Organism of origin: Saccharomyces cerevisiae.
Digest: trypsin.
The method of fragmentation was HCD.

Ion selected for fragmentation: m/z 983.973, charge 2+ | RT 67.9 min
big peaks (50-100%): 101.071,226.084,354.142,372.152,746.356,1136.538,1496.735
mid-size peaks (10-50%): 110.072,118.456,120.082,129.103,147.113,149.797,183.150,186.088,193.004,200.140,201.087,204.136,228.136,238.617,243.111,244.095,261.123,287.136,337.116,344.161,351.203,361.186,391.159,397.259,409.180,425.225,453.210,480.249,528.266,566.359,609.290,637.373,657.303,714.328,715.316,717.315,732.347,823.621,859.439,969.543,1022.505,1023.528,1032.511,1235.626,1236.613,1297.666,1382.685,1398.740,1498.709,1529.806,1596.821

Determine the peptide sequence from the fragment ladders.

Precursor at m/z 983.973 and 2+, hence neutral mass 1965.931 Da.

We read the y series from the C-terminus, starting from water plus a proton (19.018):
y1 147.113: +128.095 = K
y2 204.136: +57.023 = G
y3 351.203: +147.067 = F
y4 480.249: +129.046 = E
y5 609.290: +129.041 = E
y6 746.356: +137.066 = H
y7 859.439: +113.083 = L/I
y8 1022.505: +163.066 = Y
y9 1136.538: +114.033 = N
y10 1235.626: +99.088 = V
y11 1382.685: +147.059 = F
y12 1496.735: +114.050 = N
Last y ion to MH+: 470.20 = residues not identified by this step

b ladder (N-terminus first), start = proton (1.007):
b2 244.095: +243.088 = a gap that could be D + Q, or E + N, or G + W
b3 372.152: +128.057 = Q
b 732.347: +360.195 = residues not identified by this step

Given the precursor mass, the b ion at 372.152 and the y ion at 1496.735 break bonds that are 99.06 apart: V

What the steps support is <243.088>QVNFVNYLHEEFGK; they leave the rest open. L stands for leucine or isoleucine, which have the same mass.

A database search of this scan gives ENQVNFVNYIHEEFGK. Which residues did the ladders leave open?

The gap of 243.088 is EN, calculated 243.086.
Whole peptide: calculated 1965.922 Da, measured 1965.931.

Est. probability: 0.99
Labelled peaks:
* 101.071 = immonium Q
* 110.072 = immonium H
* 120.082 = immonium F
* 129.103 = y1-H2O
* 147.113 = y1
* 200.140 = internal QV-CO
* 204.136 = y2
* 226.084 = b2-H2O
* 228.136 = internal QV
* 243.111 = internal NQ
* 244.095 = b2
* 344.161 = a3
* 351.203 = y3
* 354.142 = b3-H2O
* 372.152 = b3
* 453.210 = b4-H2O
* 480.249 = y4
* 609.290 = y5
* 714.328 = b6-H2O
* 715.316 = b6-NH3
* 732.347 = b6
* 746.356 = y6
* 859.439 = y7
* 1022.505 = y8
* 1136.538 = y9
* 1235.626 = y10
* 1382.685 = y11
* 1496.735 = y12